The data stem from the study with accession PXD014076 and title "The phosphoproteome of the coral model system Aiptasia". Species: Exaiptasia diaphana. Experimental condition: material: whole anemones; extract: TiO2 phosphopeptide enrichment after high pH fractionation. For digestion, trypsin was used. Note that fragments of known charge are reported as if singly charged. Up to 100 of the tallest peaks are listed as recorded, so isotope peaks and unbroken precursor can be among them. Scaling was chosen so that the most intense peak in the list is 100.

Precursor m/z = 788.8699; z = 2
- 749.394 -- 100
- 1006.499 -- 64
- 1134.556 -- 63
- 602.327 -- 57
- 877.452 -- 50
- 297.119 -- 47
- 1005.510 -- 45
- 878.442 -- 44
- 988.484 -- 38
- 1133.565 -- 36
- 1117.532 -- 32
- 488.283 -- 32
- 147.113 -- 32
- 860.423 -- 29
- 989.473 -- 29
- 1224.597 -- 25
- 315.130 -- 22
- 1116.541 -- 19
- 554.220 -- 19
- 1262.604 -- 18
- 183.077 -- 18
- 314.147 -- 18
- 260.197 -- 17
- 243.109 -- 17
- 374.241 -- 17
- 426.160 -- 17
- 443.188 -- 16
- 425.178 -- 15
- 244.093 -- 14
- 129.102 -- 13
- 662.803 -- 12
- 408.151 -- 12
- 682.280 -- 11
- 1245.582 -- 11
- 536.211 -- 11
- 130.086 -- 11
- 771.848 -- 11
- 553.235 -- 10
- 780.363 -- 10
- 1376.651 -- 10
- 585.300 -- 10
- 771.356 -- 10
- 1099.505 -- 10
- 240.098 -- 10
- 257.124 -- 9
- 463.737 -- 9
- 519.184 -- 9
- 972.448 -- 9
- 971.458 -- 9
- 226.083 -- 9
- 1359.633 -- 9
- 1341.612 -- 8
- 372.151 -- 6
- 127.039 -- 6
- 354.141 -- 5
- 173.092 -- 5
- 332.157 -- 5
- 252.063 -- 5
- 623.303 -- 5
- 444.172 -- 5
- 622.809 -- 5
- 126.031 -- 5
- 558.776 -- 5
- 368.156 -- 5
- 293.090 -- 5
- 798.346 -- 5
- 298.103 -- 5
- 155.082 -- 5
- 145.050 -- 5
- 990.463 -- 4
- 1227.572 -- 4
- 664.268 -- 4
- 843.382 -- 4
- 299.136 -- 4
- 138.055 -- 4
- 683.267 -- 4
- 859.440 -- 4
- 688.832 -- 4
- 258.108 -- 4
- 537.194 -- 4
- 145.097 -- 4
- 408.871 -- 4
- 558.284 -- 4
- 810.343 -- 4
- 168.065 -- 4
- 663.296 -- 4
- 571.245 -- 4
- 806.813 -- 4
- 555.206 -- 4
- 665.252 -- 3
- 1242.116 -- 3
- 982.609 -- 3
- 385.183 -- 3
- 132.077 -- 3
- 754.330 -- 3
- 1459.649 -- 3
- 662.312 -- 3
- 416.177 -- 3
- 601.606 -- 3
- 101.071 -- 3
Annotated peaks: y1 (147.11), y2 (260.20), y3 (374.24), y4 (488.28), y5 (602.33), y6 (749.39), y7 (877.45), y8 (1006.50), y9 (1134.56), y10 (1262.60), y11 (1376.65), y11(2+) (688.83), b3 (315.13), b4 (443.19), b5 (571.25), y1-18 (129.10), y1-17 (130.09), y5-17 (585.30), y7-17 (860.42), y8-17 (989.47), y9-17 (1117.53), y10-17 (1245.58), y10-17(2+) (623.30), y11-17 (1359.63), b2-18 (183.08), b3-18 (297.12), b3-17 (298.10), b4-18 (425.18), b4-17 (426.16), b5-18 (553.24), b5-17 (554.22), b6-18 (682.28), b6-17 (683.27), b7-18 (810.34), a2 (173.09), parent-17(2+) (780.36), int. NQ (243.11), int. QQ (257.12), int. QQ(deam) (258.11), int. ANQ (314.15), immonium Q (101.07), y7+i (878.44), y8-17+i (990.46)
Potential peptides:
1) EANQQQ(deam)QFNNNIK	very likely
Formula: C65H101N21O25
Theoretical neutral mass: 1575.7277 Da
Bond coverage: 11 of 12
From protein: Spectrin alpha chain (A0A913XIN2)
Residues: 1602-1614
Species: Exaiptasia diaphana
Order taken from the database: E1-A2